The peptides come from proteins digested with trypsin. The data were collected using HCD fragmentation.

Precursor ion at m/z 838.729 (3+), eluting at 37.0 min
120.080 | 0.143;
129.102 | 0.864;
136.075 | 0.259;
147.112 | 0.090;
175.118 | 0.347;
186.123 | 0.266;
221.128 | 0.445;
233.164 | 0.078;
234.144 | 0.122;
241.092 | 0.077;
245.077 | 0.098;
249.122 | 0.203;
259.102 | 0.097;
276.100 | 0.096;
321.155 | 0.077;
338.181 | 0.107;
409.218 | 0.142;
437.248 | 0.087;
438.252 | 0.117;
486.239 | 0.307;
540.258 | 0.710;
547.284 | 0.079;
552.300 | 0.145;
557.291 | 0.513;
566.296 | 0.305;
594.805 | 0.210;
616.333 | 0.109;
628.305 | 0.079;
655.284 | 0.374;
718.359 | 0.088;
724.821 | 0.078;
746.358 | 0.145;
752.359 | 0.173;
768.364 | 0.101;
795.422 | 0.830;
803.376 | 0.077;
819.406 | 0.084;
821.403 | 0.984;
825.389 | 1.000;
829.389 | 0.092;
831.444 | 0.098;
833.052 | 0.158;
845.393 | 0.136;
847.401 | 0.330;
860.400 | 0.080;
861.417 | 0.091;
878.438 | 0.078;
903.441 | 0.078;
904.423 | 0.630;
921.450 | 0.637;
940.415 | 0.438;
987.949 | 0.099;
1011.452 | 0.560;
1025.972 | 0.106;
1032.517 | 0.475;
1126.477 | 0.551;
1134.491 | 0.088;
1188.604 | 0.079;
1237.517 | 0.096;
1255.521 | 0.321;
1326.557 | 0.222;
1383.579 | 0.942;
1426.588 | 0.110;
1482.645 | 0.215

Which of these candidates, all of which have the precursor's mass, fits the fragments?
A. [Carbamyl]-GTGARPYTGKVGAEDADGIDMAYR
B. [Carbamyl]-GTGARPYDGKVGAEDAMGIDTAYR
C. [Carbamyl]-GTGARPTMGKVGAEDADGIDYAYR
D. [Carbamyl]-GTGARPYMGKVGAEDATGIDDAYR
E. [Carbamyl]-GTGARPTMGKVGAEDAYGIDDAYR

Answer: A
The b and y ion matches total 26 for A, 7 for B, 6 for C, 8 for D and 6 for E.

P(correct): 0.99
Peak labels:
- y1, 175.118
- y2, 338.181
- y3, 409.218
- y4, 540.258
- y5, 655.284
- y6, 768.364
- y7, 825.389
- y8, 940.415
- y9, 1011.452
- y10, 1126.477
- y11, 1255.521
- y12, 1326.557
- y13, 1383.579
- y14, 1482.645
- b3, 259.102
- b5, 486.239
- b7, 746.358
- b8, 847.401
- b9, 904.423
- b10, 1032.517
- b11^2, 566.296
- b12, 1188.604
- b12^2, 594.805
- b15^2, 752.359
- b17^2, 845.393
- b20^2, 987.949
- y2-NH3, 321.155
- y11-H2O, 1237.517
- b3-H2O, 241.092
- b8-H2O, 829.389
- b11-H2O^2, 557.291
- a7, 718.359
- a8, 819.406
- precursor-NH3^3, 833.052
- GK internal, 186.123
- ED internal, 245.077
- PYTGK internal, 547.284
- Y immonium, 136.075